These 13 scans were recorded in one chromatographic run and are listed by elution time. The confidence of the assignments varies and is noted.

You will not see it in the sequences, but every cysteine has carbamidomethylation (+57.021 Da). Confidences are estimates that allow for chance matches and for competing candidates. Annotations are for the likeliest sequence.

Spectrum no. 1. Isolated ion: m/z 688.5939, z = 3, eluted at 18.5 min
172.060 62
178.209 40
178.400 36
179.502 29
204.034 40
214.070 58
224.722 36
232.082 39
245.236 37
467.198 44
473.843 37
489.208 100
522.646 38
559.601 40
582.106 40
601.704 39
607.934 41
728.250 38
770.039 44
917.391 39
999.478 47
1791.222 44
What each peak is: -
Rank 1: no peptide assigned
Neutral mass: 2062.760 Da

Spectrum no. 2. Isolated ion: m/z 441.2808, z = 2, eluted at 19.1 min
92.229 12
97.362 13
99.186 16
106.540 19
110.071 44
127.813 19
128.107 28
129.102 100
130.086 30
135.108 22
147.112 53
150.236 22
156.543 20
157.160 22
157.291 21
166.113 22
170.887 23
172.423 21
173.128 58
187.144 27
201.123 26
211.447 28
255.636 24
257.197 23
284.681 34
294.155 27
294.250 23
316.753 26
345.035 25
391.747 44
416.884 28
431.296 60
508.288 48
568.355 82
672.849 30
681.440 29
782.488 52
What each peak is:
- y1, 147.112
- y4, 431.296
- y5, 568.355
- y5^2, 284.681
- y6, 681.440
- y7, 782.488
- y7^2, 391.747
- b2, 201.123
- b5, 508.288
- y1-18, 129.102
- y1-17, 130.086
- y2-18, 257.197
- a2, 173.128
- int(HGV), 294.155
- imm H, 110.071
Rank 1: VTLHGVKK
Estimated confidence: 98%
Could also be: none in contention
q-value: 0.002
From protein: Methyltransferase type 12 (Fjoh_3807, A5FDA1)
Neutral mass: 880.547 Da

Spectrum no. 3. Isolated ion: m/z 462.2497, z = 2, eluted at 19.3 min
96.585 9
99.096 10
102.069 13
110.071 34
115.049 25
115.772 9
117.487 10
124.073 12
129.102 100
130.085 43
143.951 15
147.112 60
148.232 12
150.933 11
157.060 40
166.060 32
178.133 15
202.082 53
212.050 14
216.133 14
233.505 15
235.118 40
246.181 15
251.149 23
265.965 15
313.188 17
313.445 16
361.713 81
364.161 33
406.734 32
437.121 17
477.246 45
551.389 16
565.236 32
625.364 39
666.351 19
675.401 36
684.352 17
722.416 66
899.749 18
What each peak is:
- y1, 147.112
- y2, 246.181
- y5, 625.364
- y5^2, 313.188
- y6, 722.416
- y6^2, 361.713
- b2, 202.082
- b5, 565.236
- y1-18, 129.102
- y1-17, 130.085
- int(PHE), 364.161
- int(PHEI), 477.246
- imm H, 110.071
Rank 1: SNPHEIVK
Estimated confidence: 80%
Could also be: none in contention
Neutral mass: 922.485 Da

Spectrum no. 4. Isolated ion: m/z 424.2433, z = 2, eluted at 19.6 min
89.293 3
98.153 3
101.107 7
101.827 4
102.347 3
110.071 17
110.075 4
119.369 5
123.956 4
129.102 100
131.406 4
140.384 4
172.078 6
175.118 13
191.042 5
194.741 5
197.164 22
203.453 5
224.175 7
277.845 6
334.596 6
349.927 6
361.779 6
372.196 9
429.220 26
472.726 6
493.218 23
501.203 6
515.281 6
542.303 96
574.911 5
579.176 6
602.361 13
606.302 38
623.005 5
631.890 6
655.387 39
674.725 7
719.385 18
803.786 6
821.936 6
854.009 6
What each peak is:
- y1, 175.118
- y5, 493.218
- y6, 606.302
- y7, 719.385
- y4-64, 372.196
- y5-64, 429.220
- y6-64, 542.303
- y7-64, 655.387
- b2-18, 224.175
- a1, 101.107
Rank 1: KILGGGM(+15.99)R
Estimated confidence: 95%
Could also be: none in contention
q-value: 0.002
From protein: Threonine aldolase (Fjoh_2554, A5FGT9)
Neutral mass: 846.472 Da

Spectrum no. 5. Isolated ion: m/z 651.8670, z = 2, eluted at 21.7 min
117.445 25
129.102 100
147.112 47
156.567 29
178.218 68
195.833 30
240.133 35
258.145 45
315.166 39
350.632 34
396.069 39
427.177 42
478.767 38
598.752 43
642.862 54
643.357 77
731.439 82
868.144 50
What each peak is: -
Rank 1: unknown
Neutral mass: 1301.719 Da

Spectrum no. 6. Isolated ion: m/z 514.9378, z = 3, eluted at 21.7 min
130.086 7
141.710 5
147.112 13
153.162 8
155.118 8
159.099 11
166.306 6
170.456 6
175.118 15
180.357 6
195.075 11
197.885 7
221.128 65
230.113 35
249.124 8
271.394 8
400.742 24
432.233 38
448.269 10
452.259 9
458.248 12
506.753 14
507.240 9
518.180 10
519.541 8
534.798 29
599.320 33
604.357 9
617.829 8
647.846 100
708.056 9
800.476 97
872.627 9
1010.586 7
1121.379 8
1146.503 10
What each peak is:
- y1, 175.118
- y9^2, 534.798
- y10^2, 599.320
- y11^2, 647.846
- y11^3, 432.233
- b2, 249.124
- a2, 221.128
Rank 1: TFPEENAPTRKPR
Estimated confidence: 90%
Could also be: none in contention
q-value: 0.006
From protein: Histidine biosynthesis bifunctional protein HisB (hisB, A5FFX9)
Neutral mass: 1541.792 Da

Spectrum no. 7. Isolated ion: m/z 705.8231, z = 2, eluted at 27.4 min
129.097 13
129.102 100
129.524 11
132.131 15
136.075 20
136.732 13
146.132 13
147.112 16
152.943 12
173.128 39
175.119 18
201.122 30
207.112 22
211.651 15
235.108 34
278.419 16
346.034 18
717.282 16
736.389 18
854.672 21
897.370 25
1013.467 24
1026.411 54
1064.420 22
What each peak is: -
Rank 1: none found
Neutral mass: 1409.632 Da

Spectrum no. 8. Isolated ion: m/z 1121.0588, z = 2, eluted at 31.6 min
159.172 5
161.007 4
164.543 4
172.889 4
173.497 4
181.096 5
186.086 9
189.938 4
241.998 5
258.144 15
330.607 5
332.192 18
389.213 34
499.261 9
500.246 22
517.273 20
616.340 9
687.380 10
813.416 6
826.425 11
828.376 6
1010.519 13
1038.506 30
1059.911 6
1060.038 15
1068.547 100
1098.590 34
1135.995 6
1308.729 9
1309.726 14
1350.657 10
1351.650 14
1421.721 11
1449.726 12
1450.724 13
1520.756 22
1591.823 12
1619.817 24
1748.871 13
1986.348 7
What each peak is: -
Rank 1: no reliable match
Neutral mass: 2240.103 Da

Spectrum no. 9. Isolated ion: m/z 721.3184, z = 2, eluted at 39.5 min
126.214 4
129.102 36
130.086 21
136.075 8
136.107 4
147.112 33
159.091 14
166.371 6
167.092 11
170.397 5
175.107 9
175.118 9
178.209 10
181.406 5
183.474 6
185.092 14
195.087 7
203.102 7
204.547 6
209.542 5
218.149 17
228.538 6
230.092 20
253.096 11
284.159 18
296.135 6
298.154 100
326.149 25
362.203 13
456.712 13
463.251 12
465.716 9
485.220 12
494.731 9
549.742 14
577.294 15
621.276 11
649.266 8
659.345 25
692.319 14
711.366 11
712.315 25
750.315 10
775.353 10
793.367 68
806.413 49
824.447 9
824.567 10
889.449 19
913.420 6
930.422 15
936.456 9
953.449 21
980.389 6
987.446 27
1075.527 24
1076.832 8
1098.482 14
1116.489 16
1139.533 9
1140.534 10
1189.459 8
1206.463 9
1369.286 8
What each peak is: -
Rank 1: unknown
Neutral mass: 1440.622 Da

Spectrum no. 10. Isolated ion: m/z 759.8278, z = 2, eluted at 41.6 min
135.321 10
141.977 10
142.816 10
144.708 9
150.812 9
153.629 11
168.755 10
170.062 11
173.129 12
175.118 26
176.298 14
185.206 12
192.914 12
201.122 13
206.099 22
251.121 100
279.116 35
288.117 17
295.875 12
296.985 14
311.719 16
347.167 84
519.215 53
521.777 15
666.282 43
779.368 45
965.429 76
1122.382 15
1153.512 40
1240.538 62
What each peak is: -
Rank 1: unassigned
Neutral mass: 1517.641 Da

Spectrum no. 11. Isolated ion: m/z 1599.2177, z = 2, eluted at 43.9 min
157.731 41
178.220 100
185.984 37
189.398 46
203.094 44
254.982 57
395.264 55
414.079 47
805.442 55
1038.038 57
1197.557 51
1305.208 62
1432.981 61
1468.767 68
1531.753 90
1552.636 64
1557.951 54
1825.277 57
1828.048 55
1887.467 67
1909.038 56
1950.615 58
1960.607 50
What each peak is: -
Rank 1: no reliable match
Neutral mass: 3196.421 Da

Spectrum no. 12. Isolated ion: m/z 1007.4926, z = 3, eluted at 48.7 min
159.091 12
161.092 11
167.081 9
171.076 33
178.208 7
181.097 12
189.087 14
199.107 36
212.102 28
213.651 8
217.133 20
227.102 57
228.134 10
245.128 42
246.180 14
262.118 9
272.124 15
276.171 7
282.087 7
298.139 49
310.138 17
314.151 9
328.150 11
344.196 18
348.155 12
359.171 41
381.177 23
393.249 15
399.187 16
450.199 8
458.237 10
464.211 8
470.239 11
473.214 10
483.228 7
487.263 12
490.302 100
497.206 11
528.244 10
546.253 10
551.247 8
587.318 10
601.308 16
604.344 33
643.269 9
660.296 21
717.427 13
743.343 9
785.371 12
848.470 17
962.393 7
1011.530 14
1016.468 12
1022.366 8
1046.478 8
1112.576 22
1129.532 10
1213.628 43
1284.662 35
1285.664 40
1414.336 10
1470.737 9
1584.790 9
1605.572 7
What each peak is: -
Rank 1: no peptide assigned
Neutral mass: 3019.456 Da

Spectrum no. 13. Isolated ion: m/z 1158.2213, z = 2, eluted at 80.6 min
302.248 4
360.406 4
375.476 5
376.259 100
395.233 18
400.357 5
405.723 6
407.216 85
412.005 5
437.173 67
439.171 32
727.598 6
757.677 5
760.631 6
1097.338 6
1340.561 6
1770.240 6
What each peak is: -
Rank 1: unknown
Neutral mass: 2314.428 Da

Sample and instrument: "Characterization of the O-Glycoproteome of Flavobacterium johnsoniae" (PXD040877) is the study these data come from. The material is from Flavobacterium johnsoniae UW101. Sample conditions: strain: UW101; extract: SDS-PAGE gel bands, trypsin digest. Protease: trypsin. The instrument in this experiment was Orbitrap Fusion Lumos.